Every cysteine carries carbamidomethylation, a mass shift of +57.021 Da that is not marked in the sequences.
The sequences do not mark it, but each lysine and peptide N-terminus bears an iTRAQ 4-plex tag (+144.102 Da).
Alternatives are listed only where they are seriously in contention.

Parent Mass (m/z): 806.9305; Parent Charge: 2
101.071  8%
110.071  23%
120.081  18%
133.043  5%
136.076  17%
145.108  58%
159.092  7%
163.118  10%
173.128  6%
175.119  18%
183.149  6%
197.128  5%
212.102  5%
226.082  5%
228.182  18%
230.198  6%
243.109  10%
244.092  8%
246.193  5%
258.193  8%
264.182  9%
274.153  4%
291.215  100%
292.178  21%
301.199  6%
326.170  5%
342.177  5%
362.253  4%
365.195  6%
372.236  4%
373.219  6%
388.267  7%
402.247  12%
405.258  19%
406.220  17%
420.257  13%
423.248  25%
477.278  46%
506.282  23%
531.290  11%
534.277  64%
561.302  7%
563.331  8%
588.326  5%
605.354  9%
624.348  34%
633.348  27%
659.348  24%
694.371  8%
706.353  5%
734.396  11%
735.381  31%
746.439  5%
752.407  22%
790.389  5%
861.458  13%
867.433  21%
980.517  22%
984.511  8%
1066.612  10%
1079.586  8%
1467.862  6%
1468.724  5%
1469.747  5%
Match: FNQVLDQFGEK
Assignment confidence: confident
Could also be: none
PTMs: only the fixed ones; Calculated mass: 1611.8500 Da; Precursor mass error: -2.2 ppm; Neutral mass: 1611.846 Da; Order not fixed by the main ion series: none
Assignments:
291.215,y1 +K
420.257,y2 +E
477.278,y3 +G
624.348,y4 +F
752.407,y5 +Q
867.433,y6 +D
980.517,y7 +L
1079.586,y8 +V
292.178,b1 +F
406.220,b2 +N
534.277,b3 +Q
633.348,b4 +V
746.439,b5 +L
861.458,b6 +D
402.247,y2-H2O
734.396,y5-H2O
735.381,y5-NH3
531.290,y8-H2O^2
264.182,a1
506.282,a3
605.354,a4
243.109,int. NQ
244.092,int. DQ
342.177,int. NQV
101.071,imm Q
120.081,imm F
145.108,tag ion

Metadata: Species of origin: Mus musculus. The sample: material: sperm; itraq mix: Cmtm4 knockout and wild type. The protease here was trypsin. Instrument: Q Exactive.